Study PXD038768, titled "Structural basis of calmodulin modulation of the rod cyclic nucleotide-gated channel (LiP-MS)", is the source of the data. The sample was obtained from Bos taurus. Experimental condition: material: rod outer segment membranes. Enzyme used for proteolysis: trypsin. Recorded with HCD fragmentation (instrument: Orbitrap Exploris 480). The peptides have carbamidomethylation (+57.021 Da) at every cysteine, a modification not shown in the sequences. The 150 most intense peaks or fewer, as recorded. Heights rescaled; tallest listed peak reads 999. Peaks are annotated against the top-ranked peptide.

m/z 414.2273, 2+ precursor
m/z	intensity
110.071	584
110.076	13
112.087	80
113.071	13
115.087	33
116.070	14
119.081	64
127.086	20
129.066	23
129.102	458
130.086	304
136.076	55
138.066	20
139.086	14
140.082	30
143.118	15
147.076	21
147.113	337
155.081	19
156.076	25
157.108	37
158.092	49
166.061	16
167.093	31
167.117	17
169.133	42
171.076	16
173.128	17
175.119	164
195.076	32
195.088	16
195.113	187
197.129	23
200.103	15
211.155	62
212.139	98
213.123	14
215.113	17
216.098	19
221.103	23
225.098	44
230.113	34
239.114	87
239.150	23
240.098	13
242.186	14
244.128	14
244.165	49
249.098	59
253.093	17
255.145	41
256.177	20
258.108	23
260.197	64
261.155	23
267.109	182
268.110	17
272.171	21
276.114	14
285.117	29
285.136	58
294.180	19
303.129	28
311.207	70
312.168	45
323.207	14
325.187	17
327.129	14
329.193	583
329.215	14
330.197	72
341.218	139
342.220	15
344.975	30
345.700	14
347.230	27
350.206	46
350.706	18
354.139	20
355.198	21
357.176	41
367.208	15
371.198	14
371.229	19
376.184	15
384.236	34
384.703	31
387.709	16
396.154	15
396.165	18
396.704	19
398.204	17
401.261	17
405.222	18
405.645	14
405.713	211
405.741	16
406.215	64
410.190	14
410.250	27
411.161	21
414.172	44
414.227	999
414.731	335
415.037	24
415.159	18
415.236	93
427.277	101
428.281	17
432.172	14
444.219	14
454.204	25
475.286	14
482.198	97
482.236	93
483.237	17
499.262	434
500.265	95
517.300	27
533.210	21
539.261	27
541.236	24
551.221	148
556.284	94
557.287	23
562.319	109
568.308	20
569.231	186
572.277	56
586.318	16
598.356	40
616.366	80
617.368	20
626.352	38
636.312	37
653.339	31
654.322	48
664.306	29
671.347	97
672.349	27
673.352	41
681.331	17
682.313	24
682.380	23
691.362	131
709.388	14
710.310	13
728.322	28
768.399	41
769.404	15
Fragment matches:
- prec++, 414.227
- y3, 329.193
- b4, 499.262
- prec++ M+1, 414.731
- prec-NH3++, 405.713
- y1, 175.119
- y6, 671.347
- b4 M+1, 500.265
- b5, 556.284
- b4-NH3, 482.236
- prec++ M+2, 415.236
- immonium R-NH3, 112.087
- y3 M+1, 330.197
- prec-NH3++ M+1, 406.215
- y5, 572.277
- y1-NH3, 158.092
- y6-NH3, 654.322
- y3-NH3, 312.168
- y2-NH3, 255.145
- y1-H2O, 157.108
- b6-NH3, 636.312
- b3, 384.236
- b6, 653.339
- y6 M+1, 672.349
- b5-NH3, 539.261
- b2-NH3, 239.150
- b5 M+1, 557.287
- y2, 272.171
- b2, 256.177
- prec-H2O++, 405.222
- b4-NH3 M+1, 483.237
- b3-NH3, 367.208
- y4, 444.219
Peptide candidates:
1) RVQDGPR [0.99]
Mods: none
Precursor error: -1.1 ppm
Share of listed intensity explained: 41%
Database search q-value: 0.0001
Source protein: Retinal guanylyl cyclase 1 (GUCY2D, P55203)
Residues: 237-243
Taxon: Bos taurus
Observed mass: 826.440 Da
Order taken from the database: none
Probable co-eluting peptide: HESGASIK, 2+, precursor 414.71. Ions: y1 147.113, y2 260.197, b2 267.109, y3 347.230, b3 354.139, b4 411.161, y5 475.286, b5 482.198, y6 562.319, b6 569.231, b7 682.313, y7 691.362